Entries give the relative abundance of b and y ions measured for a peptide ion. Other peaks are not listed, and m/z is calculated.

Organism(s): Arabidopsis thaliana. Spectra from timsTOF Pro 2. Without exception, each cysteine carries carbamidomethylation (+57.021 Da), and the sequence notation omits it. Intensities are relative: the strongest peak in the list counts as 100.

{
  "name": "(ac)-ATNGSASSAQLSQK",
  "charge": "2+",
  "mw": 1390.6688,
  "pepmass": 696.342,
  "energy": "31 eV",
  "ms2": [[362.203, 100, "y3+"], [603.346, 58, "y5+"], [674.383, 89, "y6+"], [761.415, 16, "y7+"], [848.447, 58, "y8+"], [919.484, 50, "y9+"]]
}

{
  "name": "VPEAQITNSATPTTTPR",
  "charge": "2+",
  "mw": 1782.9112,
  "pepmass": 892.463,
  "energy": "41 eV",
  "ms2": [[326.171, 50, "b3+"], [373.219, 45, "y3+"], [525.267, 100, "b5+"], [638.351, 37, "b6+"], [672.367, 45, "y6+"], [739.398, 75, "b7+"], [773.415, 43, "y7+"], [844.452, 43, "y8+"], [931.484, 26, "y9+"], [1011.511, 13, "b10+"], [1045.527, 35, "y10+"], [1112.558, 34, "b11+"], [1146.575, 21, "y11+"], [1259.659, 22, "y12+"], [1411.706, 11, "b14+"]]
}

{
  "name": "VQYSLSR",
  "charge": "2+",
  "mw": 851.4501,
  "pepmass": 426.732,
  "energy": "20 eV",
  "ms2": [[228.134, 44, "b2+"], [262.151, 55, "y2+"], [462.267, 35, "y4+"], [625.330, 100, "y5+"], [753.389, 44, "y6+"]]
}

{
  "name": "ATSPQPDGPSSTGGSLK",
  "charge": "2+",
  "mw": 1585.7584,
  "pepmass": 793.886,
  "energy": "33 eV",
  "ms2": [[461.272, 81, "y5+"], [485.235, 100, "b5+"], [562.320, 45, "y6+"], [754.337, 74, "b8+"], [890.458, 46, "y10+"], [1102.537, 79, "y12+"], [1126.501, 34, "b12+"], [1327.649, 51, "y14+"]]
}

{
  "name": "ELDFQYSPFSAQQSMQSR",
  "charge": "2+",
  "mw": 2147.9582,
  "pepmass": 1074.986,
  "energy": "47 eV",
  "ms2": [[608.282, 100, "y5+"], [633.288, 68, "b5+"], [796.351, 63, "b6+"], [864.399, 57, "y7+"], [883.383, 54, "b7+"], [935.436, 60, "y8+"], [1022.468, 50, "y9+"], [1169.537, 16, "y10+"], [1353.622, 64, "y12+"], [1516.685, 41, "y13+"]]
}

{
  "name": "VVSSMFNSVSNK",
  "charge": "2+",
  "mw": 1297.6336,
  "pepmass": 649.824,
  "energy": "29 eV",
  "ms2": [[286.176, 62, "b3+"], [348.188, 52, "y3+"], [648.331, 68, "y6+"], [795.400, 34, "y7+"], [926.440, 47, "y8+"], [1013.472, 24, "y9+"], [1100.504, 100, "y10+"]]
}

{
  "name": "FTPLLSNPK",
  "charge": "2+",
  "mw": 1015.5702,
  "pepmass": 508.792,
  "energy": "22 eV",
  "ms2": [[558.325, 67, "y5+"], [671.409, 6, "y6+"], [768.461, 100, "y7+"], [773.419, 69, "b7+"], [869.509, 84, "y8+"]]
}

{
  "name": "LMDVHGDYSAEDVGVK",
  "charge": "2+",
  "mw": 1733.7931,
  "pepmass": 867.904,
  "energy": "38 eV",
  "ms2": [[402.271, 100, "y4+"], [596.286, 60, "b5+"], [653.308, 44, "b6+"], [768.334, 23, "b7+"], [931.398, 32, "b8+"], [967.473, 19, "y9+"], [1139.521, 57, "y11+"], [1276.580, 26, "y12+"], [1333.536, 28, "b12+"]]
}

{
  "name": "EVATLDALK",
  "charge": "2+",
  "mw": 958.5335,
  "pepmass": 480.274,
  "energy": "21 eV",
  "ms2": [[229.118, 18, "b2+"], [401.203, 19, "b4+"], [446.261, 30, "y4+"], [514.287, 15, "b5+"], [559.345, 29, "y5+"], [660.393, 23, "y6+"], [700.351, 28, "b7+"], [731.430, 100, "y7+"], [830.498, 20, "y8+"]]
}

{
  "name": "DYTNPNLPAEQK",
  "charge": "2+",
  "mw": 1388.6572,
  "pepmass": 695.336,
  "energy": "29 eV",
  "ms2": [[380.145, 70, "b3+"], [494.188, 23, "b4+"], [572.304, 100, "y5+"], [685.388, 11, "y6+"], [799.431, 56, "y7+"], [818.368, 33, "b7+"], [896.484, 34, "y8+"], [1010.527, 45, "y9+"], [1111.574, 42, "y10+"]]
}

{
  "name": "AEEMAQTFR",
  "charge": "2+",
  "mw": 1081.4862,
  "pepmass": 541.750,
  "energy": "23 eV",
  "ms2": [[322.187, 52, "y2+"], [330.130, 100, "b3+"], [423.235, 40, "y3+"], [461.170, 51, "b4+"], [551.294, 98, "y4+"], [622.331, 61, "y5+"], [753.371, 28, "y6+"], [882.414, 50, "y7+"]]
}